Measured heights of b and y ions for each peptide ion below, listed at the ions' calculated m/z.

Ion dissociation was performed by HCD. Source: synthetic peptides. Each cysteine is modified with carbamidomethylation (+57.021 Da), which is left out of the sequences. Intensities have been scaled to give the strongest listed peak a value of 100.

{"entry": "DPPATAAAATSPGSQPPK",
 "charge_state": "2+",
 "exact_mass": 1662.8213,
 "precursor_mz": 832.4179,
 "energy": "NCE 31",
 "mz_array": [147.113, 213.087, 244.166, 310.140, 341.218, 381.177, 469.277, 482.225, 553.262, 556.291, 613.330, 624.299, 695.336, 710.383, 726.378, 766.373, 774.904, 797.415, 867.421, 898.463, 954.453, 969.500, 1040.537, 1051.505, 1111.574, 1182.611, 1195.559, 1283.659, 1323.618, 1354.696, 1451.749],
 "intensity_array": [4, 30, 13, 24, 100, 25, 3, 15, 23, 2, 2, 31, 30, 43, 6, 24, 18, 20, 7, 27, 4, 32, 32, 1, 34, 21, 1, 16, 2, 6, 15],
 "label": ["y1", "b2", "y2", "b3", "y3", "b4", "y4", "b5", "b6", "y12++", "y6", "b7", "b8", "y7", "y16++", "b9", "y17++", "y8", "b10", "y9", "b11", "y10", "y11", "b12", "y12", "y13", "b14", "y14", "b15", "y15", "y16"]}

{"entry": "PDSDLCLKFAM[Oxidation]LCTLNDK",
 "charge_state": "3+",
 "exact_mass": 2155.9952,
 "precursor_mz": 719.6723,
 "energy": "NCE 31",
 "mz_array": [147.113, 213.087, 262.140, 300.119, 375.676, 376.183, 415.146, 489.267, 505.736, 528.230, 538.758, 574.276, 590.314, 614.789, 647.794, 678.836, 688.261, 735.378, 750.345, 784.351, 801.345, 815.393, 834.875, 863.429, 871.936, 929.440, 929.449, 972.965, 1010.465, 1030.479, 1076.508, 1081.502, 1147.545, 1228.570, 1356.665, 1407.665, 1469.749],
 "intensity_array": [34, 100, 38, 27, 2, 51, 65, 19, 3, 23, 8, 8, 31, 4, 6, 22, 23, 17, 45, 7, 21, 33, 2, 36, 27, 19, 19, 51, 22, 55, 3, 28, 7, 36, 11, 3, 6],
 "label": ["y1", "b2", "y2", "b3", "y6++", "y3", "b4", "y4", "y8++", "b5", "b9++", "b10++", "y5", "y10++", "b11++", "y11++", "b6", "y12++", "y6", "b13++", "b7", "y13++", "b14++", "y7", "y14++", "b8", "y15++", "y16++", "y8", "y17++", "b9", "y9", "b10", "y10", "y11", "b12", "y12"]}

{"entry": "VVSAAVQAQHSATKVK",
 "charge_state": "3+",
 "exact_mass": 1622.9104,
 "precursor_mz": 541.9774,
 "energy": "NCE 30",
 "mz_array": [147.113, 199.144, 246.181, 286.176, 549.307, 598.841, 633.393, 634.359, 669.878, 713.394, 762.928, 770.452, 898.510, 969.548, 1097.606],
 "intensity_array": [4, 16, 3, 2, 4, 8, 2, 12, 10, 100, 9, 3, 1, 4, 4],
 "label": ["y1", "b2", "y2", "b3", "y10++", "y11++", "y6", "y12++", "y13++", "y14++", "y15++", "y7", "y8", "y9", "y10"]}

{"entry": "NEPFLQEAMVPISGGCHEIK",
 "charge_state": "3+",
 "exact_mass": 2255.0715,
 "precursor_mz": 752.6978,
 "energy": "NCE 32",
 "mz_array": [147.113, 244.093, 260.197, 341.146, 444.206, 500.748, 526.298, 549.274, 598.808, 601.298, 699.847, 743.350, 800.372, 858.399, 887.404, 929.436, 1000.488, 1007.000, 1060.477, 1097.541, 1196.609, 1327.650, 1398.687, 1527.729],
 "intensity_array": [6, 16, 5, 7, 6, 2, 2, 36, 2, 5, 2, 6, 15, 2, 45, 12, 11, 10, 5, 100, 11, 2, 2, 2],
 "label": ["y1", "b2", "y2", "b3", "y8++", "y9++", "y4", "y10++", "y11++", "b5", "y13++", "y6", "y7", "b7", "y8", "b8", "y9", "y18++", "b9", "y10", "y11", "y12", "y13", "y14"]}

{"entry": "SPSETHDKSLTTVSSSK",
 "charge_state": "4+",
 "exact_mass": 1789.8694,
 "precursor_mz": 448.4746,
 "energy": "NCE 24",
 "mz_array": [147.113, 185.092, 204.608, 234.145, 254.142, 272.124, 304.666, 320.140, 321.177, 355.190, 361.509, 395.191, 401.167, 408.209, 428.874, 430.561, 441.701, 461.897, 464.244, 485.217, 490.907, 502.214, 507.277, 536.269, 541.759, 568.620, 576.809, 592.283, 608.325, 642.807, 645.338, 692.341, 695.862, 709.373, 754.300, 760.384, 803.900],
 "intensity_array": [4, 12, 8, 6, 8, 1, 5, 2, 11, 2, 1, 7, 2, 100, 7, 1, 1, 4, 7, 2, 1, 1, 34, 48, 7, 38, 3, 12, 24, 30, 2, 2, 2, 5, 1, 1, 1],
 "label": ["y1", "b2", "y4++", "y2", "y5++", "b3", "y6++", "b6++", "y3", "y7++", "b10+++", "b11+++", "b4", "y4", "b12+++", "y12+++", "b8++", "b13+++", "y13+++", "b9++", "b14+++", "b5", "y5", "y15+++", "b10++", "y16+++", "y11++", "b11++", "y6", "b12++", "y12++", "b13++", "y13++", "y7", "b7", "y14++", "y15++"]}